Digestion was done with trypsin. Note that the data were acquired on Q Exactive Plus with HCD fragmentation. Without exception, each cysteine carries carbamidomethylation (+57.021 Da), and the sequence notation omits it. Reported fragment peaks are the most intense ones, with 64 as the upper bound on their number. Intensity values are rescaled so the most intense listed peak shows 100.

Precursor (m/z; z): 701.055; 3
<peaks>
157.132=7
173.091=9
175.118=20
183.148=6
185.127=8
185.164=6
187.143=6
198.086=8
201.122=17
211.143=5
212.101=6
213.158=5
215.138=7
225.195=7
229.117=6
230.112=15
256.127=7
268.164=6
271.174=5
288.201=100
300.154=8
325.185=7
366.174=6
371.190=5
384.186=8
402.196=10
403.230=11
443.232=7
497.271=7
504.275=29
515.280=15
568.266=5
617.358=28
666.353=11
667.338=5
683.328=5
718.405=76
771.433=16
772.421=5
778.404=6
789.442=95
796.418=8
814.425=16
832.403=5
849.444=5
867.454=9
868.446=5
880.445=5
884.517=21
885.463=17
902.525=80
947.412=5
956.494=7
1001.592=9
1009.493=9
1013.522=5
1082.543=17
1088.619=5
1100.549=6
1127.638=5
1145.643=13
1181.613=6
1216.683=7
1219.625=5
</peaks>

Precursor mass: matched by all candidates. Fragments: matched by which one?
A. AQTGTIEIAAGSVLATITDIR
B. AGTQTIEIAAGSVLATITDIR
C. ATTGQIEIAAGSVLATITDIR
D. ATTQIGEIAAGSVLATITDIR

The answer is D, ATTQIGEIAAGSVLATITDIR. Matched ions (b and y): 17 for A, 18 for B, 18 for C and 20 for D.

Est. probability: 99%
Fragment matches: 288.201 y2, 789.442 y7, 902.525 y8, 718.405 y6, 504.275 y4, 617.358 y5, 884.517 y8-H2O, 175.118 y1, 201.122 internal DI-CO, 885.463 b9, 1082.543 b12-H2O, 771.433 y7-H2O, 814.425 b8, 515.280 b5, 230.112 internal TQ, 1145.643 y11, 403.230 y3, 402.196 b4, 173.091 b2, 1001.592 y9, 867.454 b9-H2O, 796.418 b8-H2O, 384.186 b4-H2O, 300.154 internal IGE, 185.127 internal IA, 956.494 b10, 256.127 b3-H2O, 497.271 b5-H2O, 1216.683 y12, 157.132 internal IA-CO, 215.138 internal TI, 1181.613 b13-H2O, 212.101 internal TQ-H2O, 185.164 internal VL-CO, 229.117 internal DI, 187.143 internal TI-CO, 1100.549 b12, 683.328 b7-H2O, 1013.522 b11, 1088.619 y10, 1127.638 y11-H2O, 213.158 internal VL, 271.174 y2-NH3, 371.190 internal GEIA, 772.421 y7-NH3